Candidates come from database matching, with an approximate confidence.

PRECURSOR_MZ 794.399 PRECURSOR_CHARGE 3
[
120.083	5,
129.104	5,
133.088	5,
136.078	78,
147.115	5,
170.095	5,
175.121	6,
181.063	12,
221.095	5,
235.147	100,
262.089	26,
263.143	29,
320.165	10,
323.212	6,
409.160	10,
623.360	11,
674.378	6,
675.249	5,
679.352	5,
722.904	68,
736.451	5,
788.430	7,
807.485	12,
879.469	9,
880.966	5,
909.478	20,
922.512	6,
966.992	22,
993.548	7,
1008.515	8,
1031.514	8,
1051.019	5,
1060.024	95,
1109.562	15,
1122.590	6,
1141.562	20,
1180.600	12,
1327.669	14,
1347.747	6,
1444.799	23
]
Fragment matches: 175.121 -> y1 +R | 623.360 -> y5 | 736.451 -> y6 +L | 807.485 -> y7 +A | 922.512 -> y8 +D | 993.548 -> y9 +A | 1122.590 -> y10 +E | 1347.747 -> y12 +PK | 674.378 -> y12^2+ | 1444.799 -> y13 +P | 722.904 -> y13^2+ | 788.430 -> y14^2+ +M | 880.966 -> y16^2+ +GQ | 909.478 -> y17^2+ +G | 966.992 -> y18^2+ +D | 1031.514 -> y19^2+ +E | 1060.024 -> y20^2+ +G | 1141.562 -> y21^2+ +Y | 263.143 -> b2 +VY | 320.165 -> b3 +G | 1051.019 -> y20-18^2+ | 235.147 -> a2 | 221.095 -> YG internal | 323.212 -> PPK internal | 120.083 -> F immonium | 136.078 -> Y immonium
Candidate sequences:
#1 VYGEDGGQMPPKEADALTTFVR | 0.99
Elemental formula: C104H161N27O35S
Monoisotopic mass: 2380.1369 Da
Matched intensity: 81%
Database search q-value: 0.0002
Measured neutral mass: 2380.175 Da

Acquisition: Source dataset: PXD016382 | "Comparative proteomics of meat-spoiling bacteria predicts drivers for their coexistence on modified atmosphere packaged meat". Conditions of this sample: material: bacterial cells; medium: meat simulation medium; time: exponential growth phase. The sample was digested using trypsin. These are HCD spectra acquired on Q Exactive HF-X.